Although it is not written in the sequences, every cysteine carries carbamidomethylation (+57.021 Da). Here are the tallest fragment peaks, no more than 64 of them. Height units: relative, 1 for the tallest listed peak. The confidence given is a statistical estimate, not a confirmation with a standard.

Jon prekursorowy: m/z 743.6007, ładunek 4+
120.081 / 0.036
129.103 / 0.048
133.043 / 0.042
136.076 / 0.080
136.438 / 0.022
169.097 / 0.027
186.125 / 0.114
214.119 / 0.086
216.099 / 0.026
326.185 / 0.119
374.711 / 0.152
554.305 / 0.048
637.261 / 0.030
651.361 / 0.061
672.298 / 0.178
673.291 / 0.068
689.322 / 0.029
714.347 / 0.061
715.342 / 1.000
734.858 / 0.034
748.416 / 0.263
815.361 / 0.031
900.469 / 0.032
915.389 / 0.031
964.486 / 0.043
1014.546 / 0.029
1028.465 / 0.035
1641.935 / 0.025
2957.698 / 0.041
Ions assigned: immonium Y 136.076 | a2 186.125 | b2 214.119 | y6^2+ 326.185 | y7^2+ 374.711 | y5 554.305 | y6 651.361 | y7 748.416 | b9 915.389 | y9 964.486 | b10 1028.465
Rank 1: NVAASQDDNIVLM(ox)NQYNTSEPPPNAPR
Confidence: 0.90
Calculated mass: 2970.3778 Da
Precursor mass error: -1.4 ppm
Intensity explained: 37%
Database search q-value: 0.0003
Precursor neutral mass: 2970.374 Da

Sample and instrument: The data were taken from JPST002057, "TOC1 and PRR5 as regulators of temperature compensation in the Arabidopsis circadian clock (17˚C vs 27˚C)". Sample from Arabidopsis thaliana. For digestion, trypsin was used. Instrument = Orbitrap Exploris 480; fragmentation = HCD.